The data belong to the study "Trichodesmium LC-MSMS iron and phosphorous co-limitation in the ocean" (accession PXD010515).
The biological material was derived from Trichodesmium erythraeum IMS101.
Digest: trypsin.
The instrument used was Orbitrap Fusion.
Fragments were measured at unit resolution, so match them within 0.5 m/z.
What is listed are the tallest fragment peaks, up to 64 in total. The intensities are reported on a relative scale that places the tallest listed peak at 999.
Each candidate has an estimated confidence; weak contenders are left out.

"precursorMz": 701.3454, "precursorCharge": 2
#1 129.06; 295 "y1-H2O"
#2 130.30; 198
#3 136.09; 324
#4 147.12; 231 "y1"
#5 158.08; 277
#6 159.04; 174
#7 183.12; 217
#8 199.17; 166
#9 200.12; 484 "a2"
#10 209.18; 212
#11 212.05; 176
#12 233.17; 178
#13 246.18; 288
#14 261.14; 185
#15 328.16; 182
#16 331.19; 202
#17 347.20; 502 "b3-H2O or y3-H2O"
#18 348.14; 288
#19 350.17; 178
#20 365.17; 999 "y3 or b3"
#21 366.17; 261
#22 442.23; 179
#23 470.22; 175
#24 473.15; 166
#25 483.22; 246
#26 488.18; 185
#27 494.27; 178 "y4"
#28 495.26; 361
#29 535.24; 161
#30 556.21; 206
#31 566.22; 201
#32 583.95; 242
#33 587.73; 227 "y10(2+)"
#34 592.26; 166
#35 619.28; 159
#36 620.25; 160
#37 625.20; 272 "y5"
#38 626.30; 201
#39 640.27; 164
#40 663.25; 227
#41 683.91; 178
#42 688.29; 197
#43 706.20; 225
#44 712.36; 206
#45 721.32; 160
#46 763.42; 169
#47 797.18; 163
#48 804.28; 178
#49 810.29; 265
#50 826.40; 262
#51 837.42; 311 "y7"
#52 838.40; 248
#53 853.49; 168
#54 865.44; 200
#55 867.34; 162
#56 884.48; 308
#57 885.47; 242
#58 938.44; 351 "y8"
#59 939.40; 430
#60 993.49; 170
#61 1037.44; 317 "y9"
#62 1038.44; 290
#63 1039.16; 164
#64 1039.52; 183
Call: NLHVTPDMEFAK (near certain, 99%)
Molecular formula: C62H96N16O19S
Theoretical neutral mass: 1400.6758 Da
Precursor error: +0.3 ppm
Share of listed intensity explained: 27%
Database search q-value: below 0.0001
Protein match: Aldehyde decarbonylase (Tery_2280, Q112R8)
Location: 93-104
Organism: Trichodesmium erythraeum
Measured neutral mass: 1400.676 Da
Order not shown by the fragments: N1-L2, P6-D7, E9-A11